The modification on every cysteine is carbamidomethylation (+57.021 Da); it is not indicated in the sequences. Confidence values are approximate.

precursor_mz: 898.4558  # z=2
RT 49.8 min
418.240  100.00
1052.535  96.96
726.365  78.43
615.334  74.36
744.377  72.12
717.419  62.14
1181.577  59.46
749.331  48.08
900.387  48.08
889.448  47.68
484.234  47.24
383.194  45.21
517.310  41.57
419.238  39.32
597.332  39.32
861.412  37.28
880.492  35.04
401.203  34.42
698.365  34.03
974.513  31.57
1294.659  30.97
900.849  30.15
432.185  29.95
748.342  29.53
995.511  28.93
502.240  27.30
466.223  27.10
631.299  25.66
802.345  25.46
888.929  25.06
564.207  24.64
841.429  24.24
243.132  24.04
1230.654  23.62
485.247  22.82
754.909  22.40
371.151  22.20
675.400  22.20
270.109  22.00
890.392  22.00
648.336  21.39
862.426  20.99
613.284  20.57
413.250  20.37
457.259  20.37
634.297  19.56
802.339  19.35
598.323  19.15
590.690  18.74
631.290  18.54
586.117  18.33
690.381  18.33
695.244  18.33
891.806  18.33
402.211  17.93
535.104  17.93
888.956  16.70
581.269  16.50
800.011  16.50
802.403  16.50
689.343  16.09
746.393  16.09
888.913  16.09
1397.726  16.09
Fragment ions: 418.240: y4, 517.310: y5, 717.419: y7, 880.492: y8, 995.511: y9, 1052.535: y10, 1181.577: y11, 1294.659: y12, 698.365: y13^2+, 754.909: y14^2+, 401.203: b4, 615.334: b6, 744.377: b7, 746.393: y14-17^2+, 270.109: b3-18, 383.194: b4-18, 484.234: b5-18, 726.365: b7-18, 889.448: parent-18^2+, 243.132: internal LE
Proposed peptide: GETITLEGDYSLVSVGR (confident)
Modifications: none; Formula: C77H126N20O29; Precursor error: -1.6 ppm; Backbone bonds with an ion: 10 of 16

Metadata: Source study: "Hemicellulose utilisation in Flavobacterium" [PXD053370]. organism=Flavobacterium sp. F52. Experimental condition: material: whole cells; medium: minimal A medium with glucose. The proteins had been digested by trypsin. The spectra were recorded on Orbitrap Fusion.